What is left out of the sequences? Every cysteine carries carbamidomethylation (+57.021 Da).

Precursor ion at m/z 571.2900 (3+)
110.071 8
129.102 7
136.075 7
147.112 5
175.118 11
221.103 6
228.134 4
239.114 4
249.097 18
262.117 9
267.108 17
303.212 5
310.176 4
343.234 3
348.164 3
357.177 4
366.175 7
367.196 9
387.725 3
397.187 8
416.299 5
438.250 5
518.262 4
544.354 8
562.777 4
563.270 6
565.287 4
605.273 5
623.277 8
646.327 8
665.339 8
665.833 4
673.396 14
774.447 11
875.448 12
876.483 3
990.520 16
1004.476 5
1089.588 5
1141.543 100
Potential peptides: {"EHVQEVDTTEQLKR": "99%"}
Mods: none
Formula: C71H118N22O27
Monoisotopic mass: 1710.8537 Da
Share of listed intensity explained: 46%
Bond coverage: 11 of 13
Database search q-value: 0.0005
Order taken from the database: E1-H2, Q4-E5
Labelled peaks: b2-H2O at 249.097, b2 at 267.108, y8 at 990.520, y5 at 673.396, y1 at 175.118, y6 at 774.447, y4 at 544.354, b5 at 623.277, imm. H at 110.071, y11-NH3^2+ at 665.339, b3 at 366.175, y7^2+ at 438.250, y3 at 416.299, y2 at 303.212, b5-H2O at 605.273, y9 at 1089.588, internal VQ at 228.134, internal VQE at 357.177, parent-H2O^3+ at 565.287, a2 at 239.114, y6^2+ at 387.725, b3-H2O at 348.164

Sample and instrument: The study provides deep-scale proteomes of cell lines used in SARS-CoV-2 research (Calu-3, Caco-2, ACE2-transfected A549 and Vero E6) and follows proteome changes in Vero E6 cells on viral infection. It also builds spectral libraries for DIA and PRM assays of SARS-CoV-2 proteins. Cell line proteomes, deep-scale with peptide fractionation; LC-MS/MS on an Orbitrap Fusion Lumos; reanalysed with MaxQuant. The peptides come from proteins digested with trypsin. The mass spectrometer was Orbitrap Fusion Lumos.